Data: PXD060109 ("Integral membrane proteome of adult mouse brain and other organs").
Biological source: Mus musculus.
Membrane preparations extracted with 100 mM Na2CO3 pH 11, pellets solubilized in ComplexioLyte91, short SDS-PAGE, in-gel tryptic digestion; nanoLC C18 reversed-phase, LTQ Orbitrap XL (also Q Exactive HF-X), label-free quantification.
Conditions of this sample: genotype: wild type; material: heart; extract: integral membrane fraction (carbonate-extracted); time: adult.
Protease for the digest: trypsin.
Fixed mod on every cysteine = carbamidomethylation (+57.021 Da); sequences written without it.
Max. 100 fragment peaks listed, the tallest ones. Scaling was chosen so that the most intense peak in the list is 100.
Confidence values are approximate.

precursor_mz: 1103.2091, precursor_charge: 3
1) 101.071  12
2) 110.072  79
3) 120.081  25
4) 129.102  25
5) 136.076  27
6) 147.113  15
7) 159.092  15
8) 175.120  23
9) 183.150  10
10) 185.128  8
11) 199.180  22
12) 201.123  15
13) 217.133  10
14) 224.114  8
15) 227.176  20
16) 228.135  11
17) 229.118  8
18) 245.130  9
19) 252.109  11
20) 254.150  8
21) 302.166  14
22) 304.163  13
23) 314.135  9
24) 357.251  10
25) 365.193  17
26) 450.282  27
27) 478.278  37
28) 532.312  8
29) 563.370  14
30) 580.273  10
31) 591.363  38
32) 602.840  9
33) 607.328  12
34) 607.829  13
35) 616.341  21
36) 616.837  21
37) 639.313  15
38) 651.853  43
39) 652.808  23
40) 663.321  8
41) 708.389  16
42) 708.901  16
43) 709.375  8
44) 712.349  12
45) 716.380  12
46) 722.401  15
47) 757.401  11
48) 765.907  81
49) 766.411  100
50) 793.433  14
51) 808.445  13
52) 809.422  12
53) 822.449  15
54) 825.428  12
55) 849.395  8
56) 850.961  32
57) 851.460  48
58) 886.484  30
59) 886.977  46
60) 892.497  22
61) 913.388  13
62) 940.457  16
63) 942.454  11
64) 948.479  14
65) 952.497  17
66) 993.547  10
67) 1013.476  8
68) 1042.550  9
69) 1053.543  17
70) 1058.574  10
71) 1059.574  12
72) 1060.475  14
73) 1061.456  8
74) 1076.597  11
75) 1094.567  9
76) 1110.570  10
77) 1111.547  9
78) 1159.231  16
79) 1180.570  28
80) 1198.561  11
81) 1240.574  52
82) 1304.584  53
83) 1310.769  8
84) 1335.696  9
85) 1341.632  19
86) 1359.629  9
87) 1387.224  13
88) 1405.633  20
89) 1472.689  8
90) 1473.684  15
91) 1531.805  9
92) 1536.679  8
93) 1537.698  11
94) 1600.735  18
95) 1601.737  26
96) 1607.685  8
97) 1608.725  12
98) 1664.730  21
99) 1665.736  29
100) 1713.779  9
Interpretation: ILNHIMAVTTHALDIGAMTPFFWM[+15.9949]FEER
Confidence: secure
Mods: oxidation on M24
Formula: C152H227N37O40S3
Monoisotopic mass: 3306.6028 Da
Mass error: +0.8 ppm
Intensity explained: 66%
Bond coverage: 21 of 27
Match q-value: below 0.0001
Precursor neutral mass: 3306.605 Da
Order not shown by the fragments: N3-H4, T10-H11, P20-F21, W23-M24, F25-E26
Identified fragments: 110.072 -> immonium H; 120.081 -> immonium F; 159.092 -> immonium W; 175.120 -> y1; 185.128 -> int(AL); 199.180 -> a2; 201.123 -> int(VT); 224.114 -> int(NH-CO); 227.176 -> b2; 228.135 -> int(LN); 229.118 -> int(LD); 245.130 -> int(IM); 252.109 -> int(NH); 304.163 -> y2; 365.193 -> int(LNH); 450.282 -> a4; 478.278 -> b4; 563.370 -> a5; 580.273 -> y4; 591.363 -> b5; 607.328 -> b11-H2O^2; 607.829 -> b11-NH3^2; 616.341 -> b11^2; 616.837 -> b11^2 M+1; 651.853 -> b12^2; 708.389 -> b13^2; 722.401 -> b6; 757.401 -> b14-NH3^2; 765.907 -> b14^2; 766.411 -> b14^2 M+1; 793.433 -> b7; 822.449 -> b15^2; 849.395 -> y6-CH4SO; 850.961 -> b16^2; 851.460 -> b16^2 M+1; 886.484 -> b17^2; 892.497 -> b8; 913.388 -> y6; 993.547 -> b9; 1042.550 -> b20-NH3^2; 1060.475 -> y7; 1076.597 -> b10-H2O; 1240.574 -> y9-CH4SO; 1304.584 -> y9; 1341.632 -> y10-CH4SO; 1405.633 -> y10; 1536.679 -> y11; 1600.735 -> y13-CH4SO; 1601.737 -> y13-CH4SO M+1; 1607.685 -> y12; 1664.730 -> y13; 1665.736 -> y13 M+1